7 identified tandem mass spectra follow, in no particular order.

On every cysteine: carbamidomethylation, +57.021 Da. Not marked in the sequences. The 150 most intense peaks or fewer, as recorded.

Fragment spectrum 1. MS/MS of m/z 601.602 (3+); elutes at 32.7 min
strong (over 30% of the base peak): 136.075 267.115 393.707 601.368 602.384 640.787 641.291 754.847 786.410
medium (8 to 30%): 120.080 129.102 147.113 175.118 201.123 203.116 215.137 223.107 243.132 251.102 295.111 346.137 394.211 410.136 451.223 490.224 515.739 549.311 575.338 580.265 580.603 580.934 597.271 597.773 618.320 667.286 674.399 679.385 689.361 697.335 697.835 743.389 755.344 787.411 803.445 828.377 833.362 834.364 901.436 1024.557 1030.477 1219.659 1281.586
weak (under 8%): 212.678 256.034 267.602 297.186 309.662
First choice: M(ox)FDISYEDPAKEGER [99%]
Annotation:
mz,ion
393.707,y7(2+)
640.787,y11(2+)
786.410,y7
641.291,y11(2+)+i
267.115,a2
754.847,y13(2+)
136.075,Imm-Y
580.603,precursor-CH4SO(3+)+i
410.136,b3
755.344,y13(2+)+i
394.211,y7(2+)+i
120.080,Imm-F
295.111,b2
223.107,int(SY-CO)
901.436,y8
597.271,y10(2+)
787.411,y7+i
580.265,precursor-CH4SO(3+)
580.934,precursor-CH4SO(3+)+2i
597.773,y10(2+)+i
175.118,y1
490.224,y4
618.320,y5
1030.477,y9
828.377,y14(2+)
201.123,int(IS)
515.739,y9(2+)
689.361,y6
697.335,y12(2+)
451.223,y8(2+)
697.835,y12(2+)+i
251.102,int(SY)
346.137,b3-CH4SO
309.662,y5(2+)

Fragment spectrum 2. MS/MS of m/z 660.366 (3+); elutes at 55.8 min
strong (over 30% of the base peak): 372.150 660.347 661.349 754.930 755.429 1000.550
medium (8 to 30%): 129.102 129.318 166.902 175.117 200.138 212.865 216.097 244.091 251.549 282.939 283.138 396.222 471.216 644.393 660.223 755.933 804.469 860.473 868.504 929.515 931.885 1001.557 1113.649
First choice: NEQVPANLIADAVMLRPK [90%]
Annotation:
mz,ion
755.429,y14(2+)+i
754.930,y14(2+)
1000.550,y9
372.150,b3
396.222,int(QVPA)
216.097,a2
1001.557,y9+i
244.091,b2
804.469,y15(2+)
755.933,y14(2+)+2i
1113.649,y10
929.515,y8
129.102,y1-H2O
283.138,int(PAN)
644.393,y5
868.504,y16(2+)
471.216,b4

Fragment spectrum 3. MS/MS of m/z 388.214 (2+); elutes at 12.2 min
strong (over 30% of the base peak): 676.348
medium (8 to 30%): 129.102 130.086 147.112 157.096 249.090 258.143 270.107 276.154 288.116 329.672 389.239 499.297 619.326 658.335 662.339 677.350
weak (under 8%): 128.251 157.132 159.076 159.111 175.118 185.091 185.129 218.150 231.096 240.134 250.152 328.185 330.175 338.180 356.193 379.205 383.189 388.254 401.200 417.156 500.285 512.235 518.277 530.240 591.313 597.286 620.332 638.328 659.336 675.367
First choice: VGTEIEK [98%]
Annotation:
mz,ion
676.348,y6
677.350,y6+i
658.335,y6-H2O
619.326,y5
129.102,a2
157.096,b2
276.154,y2
147.112,y1
288.116,int(GTE)
258.143,b3
270.107,int(GTE-H2O)
130.086,y1-NH3
329.672,y6-H2O(2+)
620.332,y5+i
401.200,int(GTEI)
659.336,y6-H2O+i
159.076,int(GT)
240.134,b3-H2O
231.096,int(TE)
518.277,y4
379.205,precursor-H2O(2+)
330.175,y6-H2O(2+)+i

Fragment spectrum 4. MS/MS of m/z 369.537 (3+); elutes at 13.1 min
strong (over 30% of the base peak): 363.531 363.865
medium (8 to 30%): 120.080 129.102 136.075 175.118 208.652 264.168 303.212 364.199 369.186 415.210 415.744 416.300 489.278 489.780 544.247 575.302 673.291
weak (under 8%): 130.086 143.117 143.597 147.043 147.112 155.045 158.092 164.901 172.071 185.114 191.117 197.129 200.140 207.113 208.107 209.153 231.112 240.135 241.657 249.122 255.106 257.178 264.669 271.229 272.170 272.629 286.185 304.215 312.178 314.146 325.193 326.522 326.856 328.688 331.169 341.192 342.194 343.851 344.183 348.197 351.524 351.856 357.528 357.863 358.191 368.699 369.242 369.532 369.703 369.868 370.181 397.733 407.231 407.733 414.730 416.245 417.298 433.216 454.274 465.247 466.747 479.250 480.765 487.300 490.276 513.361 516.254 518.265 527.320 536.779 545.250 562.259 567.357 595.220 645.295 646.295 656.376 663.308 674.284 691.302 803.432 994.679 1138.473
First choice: EFREELKR [99%]
Annotation:
mz,ion
363.531,precursor-H2O(3+)
363.865,precursor-H2O(3+)+i
303.212,y2
208.652,y3(2+)
175.118,y1
489.278,y7(2+)
673.291,b5-H2O
544.247,b4-H2O
364.199,precursor-H2O(3+)+2i
416.300,y3
489.780,y7(2+)+i
120.080,Imm-F
415.744,y6(2+)
415.210,b3-H2O
264.168,y4-H2O(2+)
369.532,precursor(3+)
326.522,y7(3+)
407.231,y6-NH3(2+)
304.215,y2+i
691.302,b5
209.153,y3(2+)+i
369.868,precursor(3+)+i
545.250,b4-H2O+i
480.765,y7-NH3(2+)
326.856,y7(3+)+i
562.259,b4
433.216,b3
249.122,a2
286.185,y2-NH3
143.597,y2-NH3(2+)
264.669,y4-H2O(2+)+i
272.629,b4-H2O(2+)
466.747,b7(2+)
328.688,y5-H2O(2+)
158.092,y1-NH3
200.140,y3-NH3(2+)
663.308,a5
416.245,y6(2+)+i
656.376,y5-H2O
407.733,y6-NH3(2+)+i
208.107,b3-H2O(2+)

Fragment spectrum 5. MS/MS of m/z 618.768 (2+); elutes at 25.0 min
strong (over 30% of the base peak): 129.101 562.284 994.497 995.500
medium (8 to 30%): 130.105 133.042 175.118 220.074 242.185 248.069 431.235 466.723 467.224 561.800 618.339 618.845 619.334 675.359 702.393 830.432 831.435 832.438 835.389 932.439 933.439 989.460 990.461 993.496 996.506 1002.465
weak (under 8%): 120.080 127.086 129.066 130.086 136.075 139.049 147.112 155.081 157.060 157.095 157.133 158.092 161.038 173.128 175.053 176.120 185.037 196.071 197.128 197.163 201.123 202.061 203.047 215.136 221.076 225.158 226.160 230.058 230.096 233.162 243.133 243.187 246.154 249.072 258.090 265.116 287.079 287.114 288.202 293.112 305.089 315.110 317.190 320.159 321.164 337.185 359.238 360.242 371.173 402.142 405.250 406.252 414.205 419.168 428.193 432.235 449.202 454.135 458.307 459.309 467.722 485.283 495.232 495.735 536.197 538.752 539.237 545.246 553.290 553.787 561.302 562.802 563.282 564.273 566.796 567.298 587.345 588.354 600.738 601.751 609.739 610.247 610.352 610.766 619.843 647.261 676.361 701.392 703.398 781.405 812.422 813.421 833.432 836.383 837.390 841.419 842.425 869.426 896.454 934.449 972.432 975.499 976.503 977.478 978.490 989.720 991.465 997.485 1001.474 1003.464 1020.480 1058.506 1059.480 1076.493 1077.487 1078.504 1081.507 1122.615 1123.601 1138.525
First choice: CSGPCLMNAAR [99%]
Annotation:
mz,ion
989.460,y9
466.723,y8(2+)
932.439,y8
675.359,y6
990.461,y9+i
175.118,y1
220.074,a2
133.042,a1
835.389,y7
431.235,y4
933.439,y8+i
248.069,b2
467.224,y8(2+)+i
305.089,b3
1076.493,y10
991.465,y9+2i
287.079,b3-H2O
315.110,int(GPC)
676.361,y6+i
495.232,y9(2+)
467.722,y8(2+)+2i
317.190,y3
246.154,y2
934.449,y8+2i
230.058,b2-H2O
432.235,y4+i
495.735,y9(2+)+i
158.092,y1-NH3
371.173,int(PCL)
221.076,a2+i
402.142,b4
428.193,int(GPCL)
414.205,y4-NH3
972.432,y9-NH3
176.120,y1+i
249.072,b2+i
538.752,y10(2+)
545.246,y5-NH3

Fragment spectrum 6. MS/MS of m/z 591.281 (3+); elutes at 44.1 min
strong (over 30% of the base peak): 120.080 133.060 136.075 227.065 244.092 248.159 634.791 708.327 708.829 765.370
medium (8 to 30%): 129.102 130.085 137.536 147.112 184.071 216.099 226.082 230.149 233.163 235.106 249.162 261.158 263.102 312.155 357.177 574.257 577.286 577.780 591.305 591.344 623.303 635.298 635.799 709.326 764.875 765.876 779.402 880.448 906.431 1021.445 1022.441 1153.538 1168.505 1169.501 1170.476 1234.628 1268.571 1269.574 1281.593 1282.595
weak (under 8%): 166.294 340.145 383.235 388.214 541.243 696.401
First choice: DQLFDSWTRPYDTK [99%]
Annotation:
mz,ion
248.159,y2
244.092,b2
120.080,Imm-F
708.327,y11(2+)
708.829,y11(2+)+i
765.370,y12(2+)+i
136.075,Imm-Y
227.065,b2-NH3
634.791,y10(2+)
147.112,y1
635.298,y10(2+)+i
577.286,y9(2+)
129.102,y1-H2O
764.875,y12(2+)
765.876,y12(2+)+2i
709.326,y11(2+)+2i
263.102,int(FD)
235.106,int(FD-CO)
779.402,y6
226.082,b2-H2O
1269.574,y10+i
1268.571,y10
130.085,y1-NH3
230.149,y2-H2O
249.162,y2+i
357.177,b3
880.448,y7
233.163,int(LF-CO)
1153.538,y9
216.099,a2
623.303,y5
261.158,int(LF)
312.155,y5(2+)
635.799,y10(2+)+2i
340.145,b3-NH3

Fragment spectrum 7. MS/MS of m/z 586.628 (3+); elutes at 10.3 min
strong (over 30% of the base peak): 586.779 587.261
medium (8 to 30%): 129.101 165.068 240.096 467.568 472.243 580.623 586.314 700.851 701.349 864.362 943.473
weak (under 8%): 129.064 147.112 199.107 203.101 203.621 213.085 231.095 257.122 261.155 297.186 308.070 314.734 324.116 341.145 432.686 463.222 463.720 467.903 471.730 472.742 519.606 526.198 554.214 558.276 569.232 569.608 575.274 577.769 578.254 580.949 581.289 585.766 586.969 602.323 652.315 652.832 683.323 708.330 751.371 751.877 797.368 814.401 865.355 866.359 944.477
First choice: QQTPSTTAPAKQEENK [90%]
Annotation:
mz,ion
943.473,y8
472.243,y8(2+)
700.851,y13(2+)
580.623,precursor-H2O(3+)
240.096,b2-NH3
467.568,y13(3+)
701.349,y13(2+)+i
129.101,y1-H2O
580.949,precursor-NH3(3+)
751.371,y14(2+)
797.368,b8-H2O
467.903,y13(3+)+i
581.289,precursor-NH3(3+)+i
944.477,y8+i
261.155,y2
203.101,int(TT)
341.145,b3-NH3
472.742,y8(2+)+i
147.112,y1
751.877,y14(2+)+i
257.122,b2
199.107,int(TP)

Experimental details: The sample originates from Caenorhabditis elegans. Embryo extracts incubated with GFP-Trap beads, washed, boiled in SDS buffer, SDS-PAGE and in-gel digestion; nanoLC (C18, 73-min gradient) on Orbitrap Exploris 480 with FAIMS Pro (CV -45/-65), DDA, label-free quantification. Sample conditions: material: embryos; treatment: heat stress (26 °C); extract: GFP-Trap immunoprecipitation. Digestion: trypsin. Acquisition: HCD on Orbitrap Exploris 480.